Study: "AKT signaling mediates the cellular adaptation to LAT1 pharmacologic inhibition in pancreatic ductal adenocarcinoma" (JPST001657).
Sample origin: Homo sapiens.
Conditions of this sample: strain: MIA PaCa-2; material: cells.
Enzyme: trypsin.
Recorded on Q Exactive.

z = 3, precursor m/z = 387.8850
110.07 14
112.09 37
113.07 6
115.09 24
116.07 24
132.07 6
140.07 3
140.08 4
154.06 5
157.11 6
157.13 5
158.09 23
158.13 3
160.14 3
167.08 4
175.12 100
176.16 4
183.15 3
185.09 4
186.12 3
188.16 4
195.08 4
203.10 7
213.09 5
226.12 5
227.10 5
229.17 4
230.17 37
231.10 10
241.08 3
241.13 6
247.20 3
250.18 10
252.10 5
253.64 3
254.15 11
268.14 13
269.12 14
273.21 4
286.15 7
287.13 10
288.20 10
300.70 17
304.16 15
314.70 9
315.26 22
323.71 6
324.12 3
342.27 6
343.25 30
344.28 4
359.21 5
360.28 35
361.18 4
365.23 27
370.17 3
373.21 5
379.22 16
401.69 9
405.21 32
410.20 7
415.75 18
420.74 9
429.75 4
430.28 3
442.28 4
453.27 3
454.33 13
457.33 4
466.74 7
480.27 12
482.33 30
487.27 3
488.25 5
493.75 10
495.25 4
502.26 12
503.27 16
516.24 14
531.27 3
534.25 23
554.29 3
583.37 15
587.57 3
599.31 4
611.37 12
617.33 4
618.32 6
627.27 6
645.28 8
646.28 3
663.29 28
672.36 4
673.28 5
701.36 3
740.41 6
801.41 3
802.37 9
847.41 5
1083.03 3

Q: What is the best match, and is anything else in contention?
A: (+229.16)-LREETER
Probability correct: 0.99

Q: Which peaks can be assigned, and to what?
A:
  112.09 immonium R-NH3
  157.11 y1-H2O
  158.09 y1-NH3
  175.12 y1
  203.10 ET-CO internal
  213.09 ET-H2O internal
  230.17 cleaved tag
  231.10 ET internal
  250.18 b2++
  286.15 y2-H2O
  287.13 y2-NH3
  304.16 y2
  314.70 b3++
  315.26 a1
  343.25 b1
  379.22 b4++
  401.69 y6-NH3++
  405.21 y3
  410.20 y6++
  420.74 b5-H2O++
  429.75 b5++
  482.33 b2-NH3
  516.24 y4-H2O
  534.25 y4
  611.37 b3-NH3
  645.28 y5-H2O
  663.29 y5
  740.41 b4-NH3
  802.37 y6-NH3

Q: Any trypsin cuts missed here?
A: Yes, 1: after R2.

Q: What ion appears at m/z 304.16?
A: The peak at m/z 304.16 is the ion y2, which here means the last 2 residues (ER), charge 1+.

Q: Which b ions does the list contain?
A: b1, b2, b3, b4 and b5.